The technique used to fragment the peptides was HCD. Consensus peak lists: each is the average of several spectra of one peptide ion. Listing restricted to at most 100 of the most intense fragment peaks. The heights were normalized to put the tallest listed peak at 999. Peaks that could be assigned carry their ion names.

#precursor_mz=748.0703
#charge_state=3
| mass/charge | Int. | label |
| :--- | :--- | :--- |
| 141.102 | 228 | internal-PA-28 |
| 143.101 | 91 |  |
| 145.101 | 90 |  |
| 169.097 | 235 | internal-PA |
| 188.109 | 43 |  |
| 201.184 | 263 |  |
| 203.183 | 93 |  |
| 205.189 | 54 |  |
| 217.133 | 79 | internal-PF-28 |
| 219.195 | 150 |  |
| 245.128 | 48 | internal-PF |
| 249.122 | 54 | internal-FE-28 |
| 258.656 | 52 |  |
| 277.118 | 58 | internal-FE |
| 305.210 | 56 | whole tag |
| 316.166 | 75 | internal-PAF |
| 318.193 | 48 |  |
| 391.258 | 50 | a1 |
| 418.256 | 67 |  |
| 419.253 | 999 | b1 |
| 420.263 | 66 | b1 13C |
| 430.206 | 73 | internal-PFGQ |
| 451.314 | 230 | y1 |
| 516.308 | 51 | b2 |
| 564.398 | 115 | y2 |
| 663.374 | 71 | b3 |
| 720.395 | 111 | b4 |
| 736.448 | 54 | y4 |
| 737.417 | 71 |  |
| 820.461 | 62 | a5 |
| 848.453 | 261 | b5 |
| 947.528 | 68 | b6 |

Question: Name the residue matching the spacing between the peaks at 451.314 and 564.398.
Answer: Taking the difference yields 113.084, in agreement with leucine or isoleucine (L/I), residue mass 113.084.

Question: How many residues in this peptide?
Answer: Length: 15 residues.

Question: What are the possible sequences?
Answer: [iTRAQ8plex]-NPFGQVPAFEDGDLK[iTRAQ8plex]
Confidence in the match: very strong

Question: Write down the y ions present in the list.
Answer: y1, y2 and y4.